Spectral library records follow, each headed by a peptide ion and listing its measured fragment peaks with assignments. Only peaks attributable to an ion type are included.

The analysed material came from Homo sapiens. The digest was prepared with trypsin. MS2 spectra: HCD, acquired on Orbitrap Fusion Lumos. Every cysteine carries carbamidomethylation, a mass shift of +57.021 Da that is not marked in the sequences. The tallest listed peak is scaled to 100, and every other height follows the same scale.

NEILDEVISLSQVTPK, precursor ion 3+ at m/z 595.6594
<mz>201.1222</mz><i>16</i> internal IS
<mz>244.0913</mz><i>36</i> b2+
<mz>244.1645</mz><i>25</i> y2+
<mz>345.2109</mz><i>23</i> y3+
<mz>357.1749</mz><i>26</i> b3+
<mz>659.3693</mz><i>52</i> y6+
<mz>714.3270</mz><i>27</i> b6+
<mz>772.4453</mz><i>25</i> y7+
<mz>813.3895</mz><i>29</i> b7+
<mz>859.4835</mz><i>100</i> y8+
<mz>972.5662</mz><i>20</i> y9+
Probability: 99%